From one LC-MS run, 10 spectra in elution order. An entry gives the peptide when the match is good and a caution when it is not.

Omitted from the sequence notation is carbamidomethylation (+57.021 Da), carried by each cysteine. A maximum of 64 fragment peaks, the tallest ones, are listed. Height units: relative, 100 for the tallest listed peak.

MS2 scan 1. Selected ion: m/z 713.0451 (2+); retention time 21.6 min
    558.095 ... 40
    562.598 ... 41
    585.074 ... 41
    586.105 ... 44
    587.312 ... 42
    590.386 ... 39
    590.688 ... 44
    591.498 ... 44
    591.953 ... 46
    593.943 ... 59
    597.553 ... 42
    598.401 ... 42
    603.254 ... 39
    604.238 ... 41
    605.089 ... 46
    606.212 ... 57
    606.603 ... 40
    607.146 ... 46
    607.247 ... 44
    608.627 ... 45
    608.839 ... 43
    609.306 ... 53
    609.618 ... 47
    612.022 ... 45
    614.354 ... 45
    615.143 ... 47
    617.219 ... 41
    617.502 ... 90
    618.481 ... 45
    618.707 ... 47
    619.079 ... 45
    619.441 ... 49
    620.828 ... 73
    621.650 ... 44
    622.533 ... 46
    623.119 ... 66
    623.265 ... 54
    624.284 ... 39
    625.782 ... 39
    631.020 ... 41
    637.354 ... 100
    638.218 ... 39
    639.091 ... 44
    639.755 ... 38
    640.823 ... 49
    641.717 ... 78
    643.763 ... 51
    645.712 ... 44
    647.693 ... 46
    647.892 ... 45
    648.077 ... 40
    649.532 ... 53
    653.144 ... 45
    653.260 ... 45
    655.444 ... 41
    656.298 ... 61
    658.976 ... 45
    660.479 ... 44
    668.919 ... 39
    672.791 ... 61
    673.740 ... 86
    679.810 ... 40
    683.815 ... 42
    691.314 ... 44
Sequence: unidentified
Neutral mass: 1424.076 Da

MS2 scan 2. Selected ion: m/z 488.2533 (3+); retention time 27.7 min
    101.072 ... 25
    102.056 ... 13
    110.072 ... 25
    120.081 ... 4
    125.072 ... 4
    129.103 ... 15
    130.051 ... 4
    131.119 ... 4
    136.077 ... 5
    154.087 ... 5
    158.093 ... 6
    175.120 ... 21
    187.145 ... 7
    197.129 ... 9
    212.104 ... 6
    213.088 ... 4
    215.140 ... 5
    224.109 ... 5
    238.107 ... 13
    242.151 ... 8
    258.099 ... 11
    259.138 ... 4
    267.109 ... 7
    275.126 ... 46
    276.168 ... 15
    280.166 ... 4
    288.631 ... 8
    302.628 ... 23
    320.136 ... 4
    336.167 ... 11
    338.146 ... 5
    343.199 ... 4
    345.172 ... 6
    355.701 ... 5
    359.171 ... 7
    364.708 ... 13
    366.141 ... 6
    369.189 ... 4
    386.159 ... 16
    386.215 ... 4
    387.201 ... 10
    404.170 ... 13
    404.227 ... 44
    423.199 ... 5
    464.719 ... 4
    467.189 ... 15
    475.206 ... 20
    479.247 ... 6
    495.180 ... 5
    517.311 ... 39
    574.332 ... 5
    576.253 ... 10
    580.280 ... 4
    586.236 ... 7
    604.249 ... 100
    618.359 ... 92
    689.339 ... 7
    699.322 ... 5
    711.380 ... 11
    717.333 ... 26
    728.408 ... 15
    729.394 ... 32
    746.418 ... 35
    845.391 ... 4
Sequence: HHEAEIQTLQTR [confident]
Elemental formula: C61H99N21O21
Neutral mass: 1461.738 Da
What each peak is:
    101.072 ... 25 = imm Q
    102.056 ... 13 = imm E
    110.072 ... 25 = imm H
    120.081 ... 4 = n/a
    125.072 ... 4 = n/a
    129.103 ... 15 = n/a
    130.051 ... 4 = n/a
    131.119 ... 4 = n/a
    136.077 ... 5 = n/a
    154.087 ... 5 = n/a
    158.093 ... 6 = y1-17
    175.120 ... 21 = y1
    187.145 ... 7 = int(TL-28)
    197.129 ... 9 = int(TL-18)
    212.104 ... 6 = n/a
    213.088 ... 4 = n/a
    215.140 ... 5 = int(TL)
    224.109 ... 5 = n/a
    238.107 ... 13 = b4^2
    242.151 ... 8 = int(IQ)
    258.099 ... 11 = n/a
    259.138 ... 4 = y2-17
    267.109 ... 7 = int(HE)
    275.126 ... 46 = b2
    276.168 ... 15 = y2
    280.166 ... 4 = n/a
    288.631 ... 8 = n/a
    302.628 ... 23 = b5^2
    320.136 ... 4 = int(HEA-18)
    336.167 ... 11 = n/a
    338.146 ... 5 = int(HEA)
    343.199 ... 4 = int(IQT)
    345.172 ... 6 = n/a
    355.701 ... 5 = n/a
    359.171 ... 7 = b6^2
    364.708 ... 13 = y6-18^2
    366.141 ... 6 = n/a
    369.189 ... 4 = n/a
    386.159 ... 16 = b3-18
    386.215 ... 4 = y3-18
    387.201 ... 10 = y3-17
    404.170 ... 13 = b3
    404.227 ... 44 = y3
    423.199 ... 5 = b7^2
    464.719 ... 4 = b8-18^2
    467.189 ... 15 = int(HEAE)
    475.206 ... 20 = b4
    479.247 ... 6 = n/a
    495.180 ... 5 = n/a
    517.311 ... 39 = y4
    574.332 ... 5 = n/a
    576.253 ... 10 = a5
    580.280 ... 4 = n/a
    586.236 ... 7 = b5-18
    604.249 ... 100 = b5
    618.359 ... 92 = y5
    689.339 ... 7 = a6
    699.322 ... 5 = b6-18
    711.380 ... 11 = n/a
    717.333 ... 26 = b6
    728.408 ... 15 = y6-18
    729.394 ... 32 = y6-17
    746.418 ... 35 = y6
    845.391 ... 4 = b7

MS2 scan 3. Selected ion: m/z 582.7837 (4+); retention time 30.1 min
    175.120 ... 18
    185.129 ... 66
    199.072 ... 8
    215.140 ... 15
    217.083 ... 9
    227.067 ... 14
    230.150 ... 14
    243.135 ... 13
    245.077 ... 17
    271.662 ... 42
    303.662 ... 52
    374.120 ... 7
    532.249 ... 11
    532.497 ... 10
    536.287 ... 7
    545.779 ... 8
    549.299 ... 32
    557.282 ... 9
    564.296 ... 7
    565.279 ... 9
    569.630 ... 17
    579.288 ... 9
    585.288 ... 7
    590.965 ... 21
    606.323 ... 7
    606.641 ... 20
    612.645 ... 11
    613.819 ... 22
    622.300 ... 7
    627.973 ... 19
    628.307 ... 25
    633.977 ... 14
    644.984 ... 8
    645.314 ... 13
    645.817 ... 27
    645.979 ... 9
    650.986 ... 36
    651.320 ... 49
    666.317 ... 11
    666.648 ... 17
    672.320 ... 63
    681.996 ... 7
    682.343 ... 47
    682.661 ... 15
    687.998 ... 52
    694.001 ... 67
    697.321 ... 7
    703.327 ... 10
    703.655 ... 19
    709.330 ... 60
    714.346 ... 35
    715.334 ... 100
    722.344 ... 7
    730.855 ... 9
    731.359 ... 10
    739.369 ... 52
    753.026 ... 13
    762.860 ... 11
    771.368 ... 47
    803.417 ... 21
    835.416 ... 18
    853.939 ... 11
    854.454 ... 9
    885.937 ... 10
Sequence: ALEDETKNHEAQIQDM[+15.9949]RQR [confident]
Elemental formula: C93H154N32O36S
Neutral mass: 2327.106 Da
What each peak is:
    175.120 ... 18 = y1
    185.129 ... 66 = b2
    199.072 ... 8 = n/a
    215.140 ... 15 = n/a
    217.083 ... 9 = n/a
    227.067 ... 14 = n/a
    230.150 ... 14 = n/a
    243.135 ... 13 = n/a
    245.077 ... 17 = n/a
    271.662 ... 42 = y4-64^2
    303.662 ... 52 = y4^2
    374.120 ... 7 = int(EDE)
    532.249 ... 11 = n/a
    532.497 ... 10 = n/a
    536.287 ... 7 = n/a
    545.779 ... 8 = y8^2
    549.299 ... 32 = n/a
    557.282 ... 9 = y13^3
    564.296 ... 7 = n/a
    565.279 ... 9 = n/a
    569.630 ... 17 = n/a
    579.288 ... 9 = n/a
    585.288 ... 7 = n/a
    590.965 ... 21 = y14^3
    606.323 ... 7 = n/a
    606.641 ... 20 = n/a
    612.645 ... 11 = n/a
    613.819 ... 22 = y10-64^2
    622.300 ... 7 = n/a
    627.973 ... 19 = n/a
    628.307 ... 25 = n/a
    633.977 ... 14 = y15^3
    644.984 ... 8 = n/a
    645.314 ... 13 = n/a
    645.817 ... 27 = y10^2
    645.979 ... 9 = n/a
    650.986 ... 36 = n/a
    651.320 ... 49 = n/a
    666.317 ... 11 = n/a
    666.648 ... 17 = n/a
    672.320 ... 63 = y16^3
    681.996 ... 7 = n/a
    682.343 ... 47 = y11-64^2
    682.661 ... 15 = n/a
    687.998 ... 52 = n/a
    694.001 ... 67 = n/a
    697.321 ... 7 = n/a
    703.327 ... 10 = y5-18
    703.655 ... 19 = n/a
    709.330 ... 60 = n/a
    714.346 ... 35 = y11^2
    715.334 ... 100 = y17^3
    722.344 ... 7 = n/a
    730.855 ... 9 = n/a
    731.359 ... 10 = b13-18^2
    739.369 ... 52 = y12-64^2
    753.026 ... 13 = y18^3
    762.860 ... 11 = y12-17^2
    771.368 ... 47 = y12^2
    803.417 ... 21 = y13-64^2
    835.416 ... 18 = y13^2
    853.939 ... 11 = y14-64^2
    854.454 ... 9 = n/a
    885.937 ... 10 = y14^2

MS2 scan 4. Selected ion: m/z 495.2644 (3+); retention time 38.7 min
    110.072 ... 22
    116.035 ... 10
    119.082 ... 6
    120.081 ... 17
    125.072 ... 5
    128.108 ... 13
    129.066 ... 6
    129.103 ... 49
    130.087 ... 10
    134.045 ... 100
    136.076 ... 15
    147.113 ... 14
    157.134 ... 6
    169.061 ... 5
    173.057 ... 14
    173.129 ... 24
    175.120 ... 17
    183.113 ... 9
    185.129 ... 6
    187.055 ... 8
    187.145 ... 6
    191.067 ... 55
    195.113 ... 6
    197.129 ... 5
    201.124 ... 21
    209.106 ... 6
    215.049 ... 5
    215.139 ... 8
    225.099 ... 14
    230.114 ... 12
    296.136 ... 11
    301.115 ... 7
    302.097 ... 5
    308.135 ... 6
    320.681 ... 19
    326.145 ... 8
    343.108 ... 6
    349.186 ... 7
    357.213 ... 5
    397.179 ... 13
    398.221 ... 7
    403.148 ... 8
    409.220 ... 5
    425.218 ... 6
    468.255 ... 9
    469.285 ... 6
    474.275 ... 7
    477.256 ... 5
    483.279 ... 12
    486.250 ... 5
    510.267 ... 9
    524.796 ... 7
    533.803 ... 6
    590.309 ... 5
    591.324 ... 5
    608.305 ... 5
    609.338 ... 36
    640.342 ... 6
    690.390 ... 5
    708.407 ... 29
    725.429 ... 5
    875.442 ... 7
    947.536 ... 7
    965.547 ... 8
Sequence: VTSHAIVKEVTQGD [confident]
Elemental formula: C63H106N18O23
Neutral mass: 1482.771 Da
What each peak is:
    110.072 ... 22 = imm H
    116.035 ... 10 = y1-18
    119.082 ... 6 = n/a
    120.081 ... 17 = n/a
    125.072 ... 5 = n/a
    128.108 ... 13 = n/a
    129.066 ... 6 = n/a
    129.103 ... 49 = n/a
    130.087 ... 10 = n/a
    134.045 ... 100 = y1
    136.076 ... 15 = n/a
    147.113 ... 14 = n/a
    157.134 ... 6 = int(AI-28)
    169.061 ... 5 = n/a
    173.057 ... 14 = y2-18
    173.129 ... 24 = a2
    175.120 ... 17 = n/a
    183.113 ... 9 = b2-18
    185.129 ... 6 = int(AI)
    187.055 ... 8 = n/a
    187.145 ... 6 = n/a
    191.067 ... 55 = y2
    195.113 ... 6 = n/a
    197.129 ... 5 = n/a
    201.124 ... 21 = b2
    209.106 ... 6 = int(HA)
    215.049 ... 5 = n/a
    215.139 ... 8 = n/a
    225.099 ... 14 = int(SH)
    230.114 ... 12 = int(TQ)
    296.136 ... 11 = int(SHA)
    301.115 ... 7 = y3-18
    302.097 ... 5 = y3-17
    308.135 ... 6 = int(TSH-18)
    320.681 ... 19 = n/a
    326.145 ... 8 = int(TSH)
    343.108 ... 6 = n/a
    349.186 ... 7 = n/a
    357.213 ... 5 = int(VKE)
    397.179 ... 13 = n/a
    398.221 ... 7 = n/a
    403.148 ... 8 = y4-17
    409.220 ... 5 = int(SHAI)
    425.218 ... 6 = b4
    468.255 ... 9 = n/a
    469.285 ... 6 = n/a
    474.275 ... 7 = b9-18^2
    477.256 ... 5 = n/a
    483.279 ... 12 = b9^2
    486.250 ... 5 = n/a
    510.267 ... 9 = n/a
    524.796 ... 7 = n/a
    533.803 ... 6 = n/a
    590.309 ... 5 = y11-17^2
    591.324 ... 5 = b6-18
    608.305 ... 5 = n/a
    609.338 ... 36 = b6
    640.342 ... 6 = n/a
    690.390 ... 5 = b7-18
    708.407 ... 29 = b7
    725.429 ... 5 = n/a
    875.442 ... 7 = y8
    947.536 ... 7 = b9-18
    965.547 ... 8 = b9

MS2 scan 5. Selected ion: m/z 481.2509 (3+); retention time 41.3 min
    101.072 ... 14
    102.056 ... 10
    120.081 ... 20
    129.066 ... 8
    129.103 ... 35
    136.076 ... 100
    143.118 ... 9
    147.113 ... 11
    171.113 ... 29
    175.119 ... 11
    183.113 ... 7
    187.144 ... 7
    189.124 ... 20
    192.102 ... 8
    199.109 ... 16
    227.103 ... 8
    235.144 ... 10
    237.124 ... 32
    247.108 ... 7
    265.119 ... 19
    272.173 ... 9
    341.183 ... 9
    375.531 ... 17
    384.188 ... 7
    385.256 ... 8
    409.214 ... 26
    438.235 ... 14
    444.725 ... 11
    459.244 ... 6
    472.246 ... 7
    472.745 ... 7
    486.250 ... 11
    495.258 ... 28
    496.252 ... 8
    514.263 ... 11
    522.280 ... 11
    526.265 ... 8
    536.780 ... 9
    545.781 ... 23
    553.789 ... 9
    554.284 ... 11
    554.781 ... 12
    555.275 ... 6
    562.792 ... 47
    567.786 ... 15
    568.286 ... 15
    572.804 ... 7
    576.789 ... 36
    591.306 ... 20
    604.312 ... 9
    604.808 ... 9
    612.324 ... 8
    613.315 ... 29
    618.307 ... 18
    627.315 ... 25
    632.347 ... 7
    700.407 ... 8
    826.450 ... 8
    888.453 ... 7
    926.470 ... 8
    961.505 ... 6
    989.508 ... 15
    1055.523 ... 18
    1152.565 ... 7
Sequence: TPEDRKVYTYVA [fairly confident]
Elemental formula: C65H100N16O21
Neutral mass: 1440.731 Da
What each peak is:
    101.072 ... 14 = n/a
    102.056 ... 10 = imm E
    120.081 ... 20 = n/a
    129.066 ... 8 = n/a
    129.103 ... 35 = n/a
    136.076 ... 100 = imm Y
    143.118 ... 9 = n/a
    147.113 ... 11 = n/a
    171.113 ... 29 = a2
    175.119 ... 11 = n/a
    183.113 ... 7 = n/a
    187.144 ... 7 = n/a
    189.124 ... 20 = y2
    192.102 ... 8 = n/a
    199.109 ... 16 = b2
    227.103 ... 8 = n/a
    235.144 ... 10 = n/a
    237.124 ... 32 = n/a
    247.108 ... 7 = n/a
    265.119 ... 19 = n/a
    272.173 ... 9 = n/a
    341.183 ... 9 = n/a
    375.531 ... 17 = n/a
    384.188 ... 7 = n/a
    385.256 ... 8 = n/a
    409.214 ... 26 = n/a
    438.235 ... 14 = n/a
    444.725 ... 11 = n/a
    459.244 ... 6 = n/a
    472.246 ... 7 = n/a
    472.745 ... 7 = n/a
    486.250 ... 11 = b8-18^2
    495.258 ... 28 = b8^2
    496.252 ... 8 = n/a
    514.263 ... 11 = n/a
    522.280 ... 11 = n/a
    526.265 ... 8 = n/a
    536.780 ... 9 = b9-18^2
    545.781 ... 23 = b9^2
    553.789 ... 9 = n/a
    554.284 ... 11 = n/a
    554.781 ... 12 = n/a
    555.275 ... 6 = n/a
    562.792 ... 47 = n/a
    567.786 ... 15 = n/a
    568.286 ... 15 = n/a
    572.804 ... 7 = n/a
    576.789 ... 36 = n/a
    591.306 ... 20 = n/a
    604.312 ... 9 = n/a
    604.808 ... 9 = n/a
    612.324 ... 8 = n/a
    613.315 ... 29 = y10-18^2
    618.307 ... 18 = b10-18^2
    627.315 ... 25 = b10^2
    632.347 ... 7 = n/a
    700.407 ... 8 = n/a
    826.450 ... 8 = b7
    888.453 ... 7 = n/a
    926.470 ... 8 = n/a
    961.505 ... 6 = n/a
    989.508 ... 15 = b8
    1055.523 ... 18 = n/a
    1152.565 ... 7 = n/a

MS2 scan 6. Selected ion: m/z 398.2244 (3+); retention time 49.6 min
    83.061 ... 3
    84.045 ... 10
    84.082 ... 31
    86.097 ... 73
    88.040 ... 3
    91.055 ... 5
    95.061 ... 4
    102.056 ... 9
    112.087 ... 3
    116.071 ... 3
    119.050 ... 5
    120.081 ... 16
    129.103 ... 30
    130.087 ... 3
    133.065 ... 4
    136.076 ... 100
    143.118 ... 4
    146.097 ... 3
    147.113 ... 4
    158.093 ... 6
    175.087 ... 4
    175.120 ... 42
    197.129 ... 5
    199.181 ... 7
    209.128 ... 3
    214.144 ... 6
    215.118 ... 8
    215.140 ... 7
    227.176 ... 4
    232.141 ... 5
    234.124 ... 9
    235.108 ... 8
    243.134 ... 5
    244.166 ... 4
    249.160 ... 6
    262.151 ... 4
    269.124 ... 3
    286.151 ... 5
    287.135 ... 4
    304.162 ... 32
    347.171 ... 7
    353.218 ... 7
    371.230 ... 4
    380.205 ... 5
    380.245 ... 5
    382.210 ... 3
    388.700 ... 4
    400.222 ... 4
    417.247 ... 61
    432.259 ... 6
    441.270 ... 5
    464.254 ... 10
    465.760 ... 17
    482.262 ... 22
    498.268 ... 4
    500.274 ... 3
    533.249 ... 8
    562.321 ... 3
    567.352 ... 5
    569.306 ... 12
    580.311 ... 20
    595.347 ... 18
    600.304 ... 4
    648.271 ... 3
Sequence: not identified
Neutral mass: 1191.651 Da

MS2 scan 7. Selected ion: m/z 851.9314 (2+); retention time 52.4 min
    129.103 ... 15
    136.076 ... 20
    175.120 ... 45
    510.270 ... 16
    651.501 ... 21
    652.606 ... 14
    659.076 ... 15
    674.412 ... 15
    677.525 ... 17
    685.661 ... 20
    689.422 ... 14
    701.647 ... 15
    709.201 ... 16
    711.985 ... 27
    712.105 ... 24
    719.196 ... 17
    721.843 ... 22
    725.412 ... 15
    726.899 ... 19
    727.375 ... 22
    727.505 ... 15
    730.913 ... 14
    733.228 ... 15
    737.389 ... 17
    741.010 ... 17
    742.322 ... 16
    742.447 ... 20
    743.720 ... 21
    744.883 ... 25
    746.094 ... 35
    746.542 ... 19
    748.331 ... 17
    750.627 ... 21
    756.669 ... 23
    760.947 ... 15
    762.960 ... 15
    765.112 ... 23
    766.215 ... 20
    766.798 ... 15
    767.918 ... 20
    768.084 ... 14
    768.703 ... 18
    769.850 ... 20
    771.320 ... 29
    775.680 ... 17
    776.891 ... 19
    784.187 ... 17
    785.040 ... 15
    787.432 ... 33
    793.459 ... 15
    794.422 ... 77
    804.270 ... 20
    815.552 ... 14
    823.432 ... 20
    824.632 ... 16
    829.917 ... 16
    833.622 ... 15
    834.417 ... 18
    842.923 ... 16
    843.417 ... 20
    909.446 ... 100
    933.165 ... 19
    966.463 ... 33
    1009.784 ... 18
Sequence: [-17.0265]-QLREQVGDQYQTVR [fairly confident]
Elemental formula: C72H115N23O25
Neutral mass: 1701.848 Da
What each peak is:
    129.103 ... 15 = n/a
    136.076 ... 20 = imm Y
    175.120 ... 45 = y1
    510.270 ... 16 = b4
    651.501 ... 21 = n/a
    652.606 ... 14 = n/a
    659.076 ... 15 = n/a
    674.412 ... 15 = n/a
    677.525 ... 17 = n/a
    685.661 ... 20 = n/a
    689.422 ... 14 = n/a
    701.647 ... 15 = n/a
    709.201 ... 16 = n/a
    711.985 ... 27 = n/a
    712.105 ... 24 = n/a
    719.196 ... 17 = n/a
    721.843 ... 22 = n/a
    725.412 ... 15 = n/a
    726.899 ... 19 = n/a
    727.375 ... 22 = n/a
    727.505 ... 15 = n/a
    730.913 ... 14 = n/a
    733.228 ... 15 = n/a
    737.389 ... 17 = b6
    741.010 ... 17 = n/a
    742.322 ... 16 = n/a
    742.447 ... 20 = n/a
    743.720 ... 21 = n/a
    744.883 ... 25 = n/a
    746.094 ... 35 = n/a
    746.542 ... 19 = n/a
    748.331 ... 17 = n/a
    750.627 ... 21 = n/a
    756.669 ... 23 = n/a
    760.947 ... 15 = n/a
    762.960 ... 15 = n/a
    765.112 ... 23 = n/a
    766.215 ... 20 = n/a
    766.798 ... 15 = n/a
    767.918 ... 20 = n/a
    768.084 ... 14 = n/a
    768.703 ... 18 = n/a
    769.850 ... 20 = n/a
    771.320 ... 29 = n/a
    775.680 ... 17 = n/a
    776.891 ... 19 = n/a
    784.187 ... 17 = n/a
    785.040 ... 15 = n/a
    787.432 ... 33 = n/a
    793.459 ... 15 = n/a
    794.422 ... 77 = b7
    804.270 ... 20 = n/a
    815.552 ... 14 = n/a
    823.432 ... 20 = n/a
    824.632 ... 16 = n/a
    829.917 ... 16 = n/a
    833.622 ... 15 = n/a
    834.417 ... 18 = n/a
    842.923 ... 16 = p-18^2
    843.417 ... 20 = p-17^2
    909.446 ... 100 = b8
    933.165 ... 19 = n/a
    966.463 ... 33 = y8
    1009.784 ... 18 = n/a

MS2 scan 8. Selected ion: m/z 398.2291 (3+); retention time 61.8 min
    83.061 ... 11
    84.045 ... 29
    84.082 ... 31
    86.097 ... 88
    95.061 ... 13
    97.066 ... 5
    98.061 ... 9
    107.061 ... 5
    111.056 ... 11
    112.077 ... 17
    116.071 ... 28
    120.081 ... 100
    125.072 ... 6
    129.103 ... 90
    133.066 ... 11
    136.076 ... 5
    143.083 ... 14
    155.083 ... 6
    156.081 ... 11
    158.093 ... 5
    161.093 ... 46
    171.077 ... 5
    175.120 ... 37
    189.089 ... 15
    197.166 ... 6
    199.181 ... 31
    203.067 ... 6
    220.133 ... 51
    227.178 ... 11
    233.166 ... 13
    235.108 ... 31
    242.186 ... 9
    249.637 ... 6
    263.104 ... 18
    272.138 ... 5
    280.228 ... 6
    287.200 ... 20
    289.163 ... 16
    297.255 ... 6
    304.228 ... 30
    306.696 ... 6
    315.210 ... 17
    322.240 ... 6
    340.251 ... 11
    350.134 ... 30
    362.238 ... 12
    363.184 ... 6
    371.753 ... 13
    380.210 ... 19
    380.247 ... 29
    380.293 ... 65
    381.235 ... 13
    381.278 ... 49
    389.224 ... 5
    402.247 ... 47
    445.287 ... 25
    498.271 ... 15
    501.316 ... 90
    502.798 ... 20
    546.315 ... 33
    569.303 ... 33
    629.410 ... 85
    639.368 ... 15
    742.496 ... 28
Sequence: TSDFLKVLNR [confident]
Elemental formula: C53H89N15O16
Neutral mass: 1191.665 Da
What each peak is:
    83.061 ... 11 = n/a
    84.045 ... 29 = n/a
    84.082 ... 31 = imm K-17
    86.097 ... 88 = imm L/I
    95.061 ... 13 = n/a
    97.066 ... 5 = n/a
    98.061 ... 9 = n/a
    107.061 ... 5 = n/a
    111.056 ... 11 = n/a
    112.077 ... 17 = n/a
    116.071 ... 28 = n/a
    120.081 ... 100 = imm F
    125.072 ... 6 = n/a
    129.103 ... 90 = n/a
    133.066 ... 11 = n/a
    136.076 ... 5 = n/a
    143.083 ... 14 = n/a
    155.083 ... 6 = n/a
    156.081 ... 11 = n/a
    158.093 ... 5 = y1-17
    161.093 ... 46 = a2
    171.077 ... 5 = b2-18
    175.120 ... 37 = y1
    189.089 ... 15 = b2
    197.166 ... 6 = n/a
    199.181 ... 31 = n/a
    203.067 ... 6 = int(SD)
    220.133 ... 51 = n/a
    227.178 ... 11 = n/a
    233.166 ... 13 = n/a
    235.108 ... 31 = int(DF-28)
    242.186 ... 9 = int(LK)
    249.637 ... 6 = n/a
    263.104 ... 18 = int(DF)
    272.138 ... 5 = y2-17
    280.228 ... 6 = n/a
    287.200 ... 20 = n/a
    289.163 ... 16 = y2
    297.255 ... 6 = n/a
    304.228 ... 30 = n/a
    306.696 ... 6 = y5-17^2
    315.210 ... 17 = y5^2
    322.240 ... 6 = n/a
    340.251 ... 11 = n/a
    350.134 ... 30 = int(SDF)
    362.238 ... 12 = n/a
    363.184 ... 6 = n/a
    371.753 ... 13 = y6^2
    380.210 ... 19 = n/a
    380.247 ... 29 = n/a
    380.293 ... 65 = n/a
    381.235 ... 13 = n/a
    381.278 ... 49 = n/a
    389.224 ... 5 = n/a
    402.247 ... 47 = y3
    445.287 ... 25 = y7^2
    498.271 ... 15 = n/a
    501.316 ... 90 = y4
    502.798 ... 20 = y8^2
    546.315 ... 33 = y9^2
    569.303 ... 33 = n/a
    629.410 ... 85 = y5
    639.368 ... 15 = n/a
    742.496 ... 28 = y6

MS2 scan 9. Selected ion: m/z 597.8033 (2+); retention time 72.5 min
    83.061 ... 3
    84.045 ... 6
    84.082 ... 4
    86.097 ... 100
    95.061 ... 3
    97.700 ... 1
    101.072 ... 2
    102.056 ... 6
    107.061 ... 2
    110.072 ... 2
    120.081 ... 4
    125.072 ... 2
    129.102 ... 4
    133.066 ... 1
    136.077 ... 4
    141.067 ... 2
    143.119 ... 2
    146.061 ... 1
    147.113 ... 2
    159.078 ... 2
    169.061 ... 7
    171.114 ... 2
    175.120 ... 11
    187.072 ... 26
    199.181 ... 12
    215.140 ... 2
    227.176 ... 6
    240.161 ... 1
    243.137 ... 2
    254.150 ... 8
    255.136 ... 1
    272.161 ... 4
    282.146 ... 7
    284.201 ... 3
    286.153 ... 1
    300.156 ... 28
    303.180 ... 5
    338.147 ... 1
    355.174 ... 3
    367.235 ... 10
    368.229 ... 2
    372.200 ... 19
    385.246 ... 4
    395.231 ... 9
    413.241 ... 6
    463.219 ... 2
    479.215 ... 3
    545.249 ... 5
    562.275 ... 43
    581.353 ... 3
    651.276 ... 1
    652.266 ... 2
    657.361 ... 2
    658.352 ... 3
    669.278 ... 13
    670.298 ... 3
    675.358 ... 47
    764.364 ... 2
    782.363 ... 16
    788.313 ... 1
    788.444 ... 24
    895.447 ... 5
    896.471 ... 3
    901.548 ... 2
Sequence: no peptide assigned
Neutral mass: 1193.592 Da

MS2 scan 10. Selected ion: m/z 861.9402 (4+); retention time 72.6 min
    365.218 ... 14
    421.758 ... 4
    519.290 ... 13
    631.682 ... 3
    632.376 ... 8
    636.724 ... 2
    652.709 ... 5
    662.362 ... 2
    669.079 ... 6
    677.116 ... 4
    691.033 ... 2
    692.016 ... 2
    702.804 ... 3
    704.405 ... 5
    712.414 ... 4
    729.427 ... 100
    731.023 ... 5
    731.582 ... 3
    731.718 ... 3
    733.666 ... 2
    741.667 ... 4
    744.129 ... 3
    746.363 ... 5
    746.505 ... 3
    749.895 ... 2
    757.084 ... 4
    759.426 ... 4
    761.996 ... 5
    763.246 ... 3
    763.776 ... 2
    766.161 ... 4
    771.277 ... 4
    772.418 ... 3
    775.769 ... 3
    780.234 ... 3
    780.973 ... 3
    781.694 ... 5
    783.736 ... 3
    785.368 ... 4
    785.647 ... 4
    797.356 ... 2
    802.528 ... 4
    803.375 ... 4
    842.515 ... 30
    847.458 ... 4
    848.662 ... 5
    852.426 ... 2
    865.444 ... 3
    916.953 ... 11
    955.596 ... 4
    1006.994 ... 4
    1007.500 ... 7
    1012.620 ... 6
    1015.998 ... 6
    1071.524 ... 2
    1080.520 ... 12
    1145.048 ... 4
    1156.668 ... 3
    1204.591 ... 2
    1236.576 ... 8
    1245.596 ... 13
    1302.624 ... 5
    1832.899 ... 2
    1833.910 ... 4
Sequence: FVSDSPKDAKEPLSTTEPTEEGSGILPLGSVTR [fairly confident]
Elemental formula: C149H242N38O55
Neutral mass: 3443.732 Da
What each peak is:
    365.218 ... 14 = y7^2
    421.758 ... 4 = y8^2
    519.290 ... 13 = y5
    631.682 ... 3 = n/a
    632.376 ... 8 = y6
    636.724 ... 2 = n/a
    652.709 ... 5 = n/a
    662.362 ... 2 = n/a
    669.079 ... 6 = n/a
    677.116 ... 4 = n/a
    691.033 ... 2 = n/a
    692.016 ... 2 = n/a
    702.804 ... 3 = n/a
    704.405 ... 5 = n/a
    712.414 ... 4 = n/a
    729.427 ... 100 = y7
    731.023 ... 5 = n/a
    731.582 ... 3 = n/a
    731.718 ... 3 = n/a
    733.666 ... 2 = n/a
    741.667 ... 4 = n/a
    744.129 ... 3 = n/a
    746.363 ... 5 = n/a
    746.505 ... 3 = n/a
    749.895 ... 2 = y15-17^2
    757.084 ... 4 = n/a
    759.426 ... 4 = n/a
    761.996 ... 5 = n/a
    763.246 ... 3 = n/a
    763.776 ... 2 = n/a
    766.161 ... 4 = n/a
    771.277 ... 4 = n/a
    772.418 ... 3 = n/a
    775.769 ... 3 = n/a
    780.234 ... 3 = n/a
    780.973 ... 3 = n/a
    781.694 ... 5 = n/a
    783.736 ... 3 = n/a
    785.368 ... 4 = n/a
    785.647 ... 4 = n/a
    797.356 ... 2 = n/a
    802.528 ... 4 = n/a
    803.375 ... 4 = n/a
    842.515 ... 30 = y8
    847.458 ... 4 = n/a
    848.662 ... 5 = n/a
    852.426 ... 2 = b16^2
    865.444 ... 3 = n/a
    916.953 ... 11 = b17^2
    955.596 ... 4 = y9
    1006.994 ... 4 = b19-18^2
    1007.500 ... 7 = b19-17^2
    1012.620 ... 6 = y10
    1015.998 ... 6 = b19^2
    1071.524 ... 2 = b20-18^2
    1080.520 ... 12 = b20^2
    1145.048 ... 4 = b21^2
    1156.668 ... 3 = y12
    1204.591 ... 2 = b11
    1236.576 ... 8 = b24-18^2
    1245.596 ... 13 = b24^2
    1302.624 ... 5 = n/a
    1832.899 ... 2 = b17
    1833.910 ... 4 = n/a

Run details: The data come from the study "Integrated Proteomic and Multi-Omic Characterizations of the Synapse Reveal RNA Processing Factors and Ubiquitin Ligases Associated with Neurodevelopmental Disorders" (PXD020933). Species listed for the study: Homo sapiens and Mus musculus. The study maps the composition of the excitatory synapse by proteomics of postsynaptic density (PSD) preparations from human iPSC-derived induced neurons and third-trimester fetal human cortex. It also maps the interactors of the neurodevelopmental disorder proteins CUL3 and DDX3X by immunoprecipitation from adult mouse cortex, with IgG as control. Conditions of this sample: material: cortex; genotype: wild type; treatment: immunoprecipitation with anti-CUL3; time: adult; extract: immunoprecipitate. Peptides were produced with trypsin as the protease. Which instrument and fragmentation? Q Exactive and HCD.